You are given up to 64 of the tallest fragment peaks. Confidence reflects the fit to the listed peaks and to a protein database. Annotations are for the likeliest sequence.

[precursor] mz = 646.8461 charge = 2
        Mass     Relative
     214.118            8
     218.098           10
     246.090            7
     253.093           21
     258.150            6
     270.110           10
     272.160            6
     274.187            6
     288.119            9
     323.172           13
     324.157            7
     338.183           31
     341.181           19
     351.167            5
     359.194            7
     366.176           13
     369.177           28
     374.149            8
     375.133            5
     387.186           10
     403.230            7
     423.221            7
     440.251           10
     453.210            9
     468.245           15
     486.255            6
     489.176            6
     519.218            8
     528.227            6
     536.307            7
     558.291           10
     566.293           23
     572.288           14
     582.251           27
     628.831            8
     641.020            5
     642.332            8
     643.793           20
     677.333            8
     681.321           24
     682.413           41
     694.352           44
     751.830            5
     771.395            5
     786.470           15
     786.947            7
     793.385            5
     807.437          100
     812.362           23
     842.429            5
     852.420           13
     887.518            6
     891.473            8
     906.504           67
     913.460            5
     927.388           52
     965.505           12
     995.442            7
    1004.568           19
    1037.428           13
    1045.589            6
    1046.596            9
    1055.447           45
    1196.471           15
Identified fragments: y2 274.187, y3 403.230, y4 566.293, y5 694.352, y6 807.437, y7 906.504, b3 288.119, b4 387.186, b5 486.255, b3-18 270.110, b4-18 369.177, b5-18 468.245, a4 359.194
Match: EGTVVLQYEVR
Certainty: confident
Modifications: none
Molecular formula: C57H93N15O19
Precursor mass error: +0.3 ppm
Intensity explained: 34%
Cleavages seen: 7 of 10
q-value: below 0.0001

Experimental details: The sample analysed here came from Arabidopsis thaliana. The sample: extract: IgG bead affinity purification, in-gel tryptic digest. Protease: trypsin. MS instrument: maXis.